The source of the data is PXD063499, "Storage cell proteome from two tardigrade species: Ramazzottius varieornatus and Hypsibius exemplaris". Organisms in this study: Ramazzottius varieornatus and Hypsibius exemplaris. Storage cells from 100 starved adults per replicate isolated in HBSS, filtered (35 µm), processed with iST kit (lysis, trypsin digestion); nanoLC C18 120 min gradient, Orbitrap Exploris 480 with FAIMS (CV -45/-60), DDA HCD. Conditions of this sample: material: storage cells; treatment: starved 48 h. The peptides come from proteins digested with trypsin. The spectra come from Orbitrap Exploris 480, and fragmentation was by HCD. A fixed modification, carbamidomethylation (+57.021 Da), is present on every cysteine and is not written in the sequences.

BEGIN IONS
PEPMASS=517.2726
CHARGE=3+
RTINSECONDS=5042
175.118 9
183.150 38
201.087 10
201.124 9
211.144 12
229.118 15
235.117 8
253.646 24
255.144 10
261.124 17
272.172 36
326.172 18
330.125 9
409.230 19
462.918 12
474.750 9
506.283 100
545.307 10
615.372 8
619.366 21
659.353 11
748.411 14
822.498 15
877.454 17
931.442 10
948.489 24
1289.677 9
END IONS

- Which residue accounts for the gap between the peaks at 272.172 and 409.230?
  A gap of 137.058 fits histidine (H), residue mass 137.059.

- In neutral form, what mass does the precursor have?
  1548.796 Da, from (m/z − 1.00728) × 3.

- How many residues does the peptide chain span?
  13 residues long.

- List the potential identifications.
  YPIDLAEELPHPR
Conf.: 99%

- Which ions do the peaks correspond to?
  175.118 (y1) | 272.172 (y2) | 409.230 (y3) | 506.283 (y4) | 253.646 (y4^2) | 619.366 (y5) | 748.411 (y6) | 877.454 (y7) | 948.489 (y8) | 474.750 (y8^2) | 1289.677 (y11) | 462.918 (y12^3) | 261.124 (b2) | 931.442 (b8) | 255.144 (y2-NH3) | 183.150 (int PI-CO) | 201.087 (int AE) | 201.124 (int ID-CO) | 211.144 (int PI) | 229.118 (int ID) | 235.117 (int PH) | 326.172 (int PID)